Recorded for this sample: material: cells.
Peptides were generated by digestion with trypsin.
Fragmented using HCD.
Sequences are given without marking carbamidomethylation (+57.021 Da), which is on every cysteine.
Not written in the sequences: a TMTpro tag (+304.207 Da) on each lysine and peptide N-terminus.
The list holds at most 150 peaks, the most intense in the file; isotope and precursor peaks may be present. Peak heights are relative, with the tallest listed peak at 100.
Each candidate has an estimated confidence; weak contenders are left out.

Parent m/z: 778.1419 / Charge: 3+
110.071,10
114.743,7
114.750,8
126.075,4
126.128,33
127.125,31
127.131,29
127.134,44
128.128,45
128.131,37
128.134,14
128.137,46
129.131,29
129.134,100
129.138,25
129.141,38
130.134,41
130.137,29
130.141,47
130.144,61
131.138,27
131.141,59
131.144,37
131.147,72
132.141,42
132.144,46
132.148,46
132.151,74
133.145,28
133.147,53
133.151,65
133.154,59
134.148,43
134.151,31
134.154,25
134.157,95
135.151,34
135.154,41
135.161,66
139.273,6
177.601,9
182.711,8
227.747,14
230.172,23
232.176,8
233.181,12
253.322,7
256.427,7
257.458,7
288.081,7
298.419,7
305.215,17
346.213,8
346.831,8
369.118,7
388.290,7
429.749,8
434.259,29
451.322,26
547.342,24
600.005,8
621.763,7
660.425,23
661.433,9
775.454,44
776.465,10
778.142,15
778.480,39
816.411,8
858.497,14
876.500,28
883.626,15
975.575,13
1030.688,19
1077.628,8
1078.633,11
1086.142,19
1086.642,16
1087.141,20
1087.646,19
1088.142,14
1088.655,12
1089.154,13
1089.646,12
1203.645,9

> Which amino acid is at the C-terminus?
That is lysine (K).

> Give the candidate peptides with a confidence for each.
ELLDTVNNVFKK
Estimated confidence: near certain, 99%

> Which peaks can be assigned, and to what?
{"129.134": "tag reporter", "134.157": "tag reporter", "132.151": "tag reporter", "131.147": "tag reporter", "135.161": "tag reporter", "133.151": "tag reporter", "130.144": "tag reporter", "131.141": "tag reporter", "133.154": "tag reporter", "133.147": "tag reporter", "130.141": "tag reporter", "132.148": "tag reporter", "132.144": "tag reporter", "128.137": "tag reporter", "128.128": "tag reporter", "775.454": "b4", "127.134": "tag reporter", "134.148": "tag reporter", "132.141": "tag reporter", "130.134": "tag reporter", "135.154": "tag reporter", "778.480": "precursor³⁺ iso1", "129.141": "tag reporter", "131.144": "tag reporter", "128.131": "tag reporter", "135.151": "tag reporter", "126.128": "tag reporter", "127.125": "tag reporter", "134.151": "tag reporter", "127.131": "tag reporter", "129.131": "tag reporter", "434.259": "b1", "130.137": "tag reporter", "133.145": "tag reporter", "876.500": "b5", "131.138": "tag reporter", "451.322": "y1", "129.138": "tag reporter", "134.154": "tag reporter", "547.342": "b2", "660.425": "b3", "1030.688": "y3", "305.215": "tag ion", "778.142": "precursor³⁺", "883.626": "y2", "858.497": "b5-H2O", "128.134": "tag reporter", "975.575": "b6", "1203.645": "b8", "661.433": "b3 iso1"}

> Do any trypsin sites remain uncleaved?
1 left uncut: after K11.

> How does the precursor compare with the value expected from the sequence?
With a calculated m/z of 778.1401, the error comes to +2.4 ppm.